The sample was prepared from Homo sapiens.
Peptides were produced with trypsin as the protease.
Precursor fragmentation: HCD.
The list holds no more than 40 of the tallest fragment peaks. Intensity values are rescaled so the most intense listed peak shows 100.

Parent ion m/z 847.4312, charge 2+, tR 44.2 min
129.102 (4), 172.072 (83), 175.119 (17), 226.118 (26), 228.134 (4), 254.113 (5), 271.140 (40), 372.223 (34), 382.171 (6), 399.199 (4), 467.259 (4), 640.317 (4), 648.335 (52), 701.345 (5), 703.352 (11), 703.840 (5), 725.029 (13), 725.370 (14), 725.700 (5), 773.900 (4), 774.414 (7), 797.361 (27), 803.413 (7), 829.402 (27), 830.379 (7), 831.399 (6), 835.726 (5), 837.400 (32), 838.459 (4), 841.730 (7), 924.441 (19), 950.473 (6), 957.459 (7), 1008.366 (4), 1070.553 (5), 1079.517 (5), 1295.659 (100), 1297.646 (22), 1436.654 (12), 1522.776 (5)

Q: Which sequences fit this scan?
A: [Carbamyl]-QVQPQLQQEAEPQK [high]

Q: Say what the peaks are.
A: 129.102 is y1-H2O | 172.072 is b1 | 226.118 is int. QP | 228.134 is int. VQ | 254.113 is b2-NH3 | 271.140 is b2 | 372.223 is y3 | 382.171 is b3-NH3 | 399.199 is b3 | 467.259 is int. QPQL | 648.335 is y11(2+) | 701.345 is y6 | 703.352 is y12-H2O(2+) | 703.840 is y12-NH3(2+) | 829.402 is y7 | 957.459 is y8 | 1070.553 is y9 | 1295.659 is y11 | 1522.776 is y13

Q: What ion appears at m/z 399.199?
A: The ion b3 accounts for m/z 399.199: the first 3 residues (QVQ), charge 1+.

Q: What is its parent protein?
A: Cip1-interacting zinc finger protein (CIZ1, Q9ULV3), residues 360 to 373.

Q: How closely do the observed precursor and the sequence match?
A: Since the calculated m/z is 847.4288, the error works out to +2.8 ppm.

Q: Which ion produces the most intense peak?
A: At m/z 1295.659: y11, corresponding to the last 11 residues (PQLQQEAEPQK), charge 1+.